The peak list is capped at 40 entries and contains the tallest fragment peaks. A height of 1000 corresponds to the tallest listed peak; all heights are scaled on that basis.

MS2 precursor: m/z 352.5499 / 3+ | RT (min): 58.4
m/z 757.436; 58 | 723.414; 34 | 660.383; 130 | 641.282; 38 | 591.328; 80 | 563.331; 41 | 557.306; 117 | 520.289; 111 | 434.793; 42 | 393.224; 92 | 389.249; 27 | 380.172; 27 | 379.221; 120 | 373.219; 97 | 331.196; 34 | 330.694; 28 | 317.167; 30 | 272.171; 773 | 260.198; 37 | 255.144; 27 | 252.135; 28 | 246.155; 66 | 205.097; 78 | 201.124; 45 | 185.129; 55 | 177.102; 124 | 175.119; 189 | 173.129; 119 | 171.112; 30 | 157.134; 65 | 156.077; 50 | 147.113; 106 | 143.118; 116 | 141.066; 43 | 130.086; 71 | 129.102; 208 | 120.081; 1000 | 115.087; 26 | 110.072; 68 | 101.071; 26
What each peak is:
175.119,y1 +R
246.155,y2 +A
393.224,y3 +F
563.331,y5 +GL
660.383,y6 +P
330.694,y6^2
757.436,y7 +P
379.221,y7^2
171.112,b2 +AV
143.118,a2
252.135,internal-PPG
120.081,immonium F
Best match: AVKPPGLFAR (firm)
PTMs: none
Chemical formula: C50H82N14O11
Calculated mass: 1054.6287 Da
Bond coverage: 7 of 9
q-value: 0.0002
Observed mass: 1054.628 Da
Order not fixed by the main ion series: A1-V2, G6-L7

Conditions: The protease used was trypsin. The method of fragmentation was HCD.